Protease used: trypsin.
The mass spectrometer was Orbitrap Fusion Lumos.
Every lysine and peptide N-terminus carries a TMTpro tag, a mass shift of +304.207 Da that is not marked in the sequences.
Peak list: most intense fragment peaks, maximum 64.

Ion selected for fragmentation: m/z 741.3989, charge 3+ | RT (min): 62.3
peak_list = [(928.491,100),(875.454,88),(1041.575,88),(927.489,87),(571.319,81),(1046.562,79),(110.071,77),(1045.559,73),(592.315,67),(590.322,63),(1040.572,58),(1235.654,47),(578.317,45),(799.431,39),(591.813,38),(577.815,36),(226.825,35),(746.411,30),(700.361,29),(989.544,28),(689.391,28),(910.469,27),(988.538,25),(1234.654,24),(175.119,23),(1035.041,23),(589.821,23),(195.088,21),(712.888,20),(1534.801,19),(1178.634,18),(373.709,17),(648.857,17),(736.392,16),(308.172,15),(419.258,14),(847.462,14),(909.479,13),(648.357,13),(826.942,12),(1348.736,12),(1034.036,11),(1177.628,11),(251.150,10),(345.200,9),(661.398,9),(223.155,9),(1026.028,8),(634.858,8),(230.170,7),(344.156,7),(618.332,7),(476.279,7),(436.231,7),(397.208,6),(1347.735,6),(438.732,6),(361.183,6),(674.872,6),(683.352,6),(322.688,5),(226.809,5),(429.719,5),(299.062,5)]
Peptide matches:
#1 NGNVGEIGHIQVEPLGER, probability 0.99
Elemental formula: C89[13C]7H157N27[15N]2O31
Precursor mass error: -1.2 ppm
Bond coverage: 15 of 17
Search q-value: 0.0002
Measured neutral mass: 2221.175 Da
Identified fragments:
  110.071 Imm-H
  175.119 y1
  195.088 int GH
  223.155 int HI-CO
  251.150 int HI
  308.172 int IGH
  344.156 y3-NH3
  361.183 y3
  397.208 int EPLG
  419.258 b1
  436.231 int GHIQ
  476.279 b2
  571.319 y5
  590.322 b3
  591.813 b9²⁺
  648.357 b10²⁺
  648.857 b10²⁺ M+1
  661.398 a4
  689.391 b4
  700.361 y6
  746.411 b5
  799.431 y7
  847.462 a6
  875.454 b6
  909.479 y8-H2O
  910.469 y8-NH3
  927.489 y8
  928.491 y8 M+1
  988.538 b7
  989.544 b7 M+1
  1040.572 y9
  1045.559 b8
  1046.562 b8 M+1
  1177.628 y10
  1234.654 y11
  1347.735 y12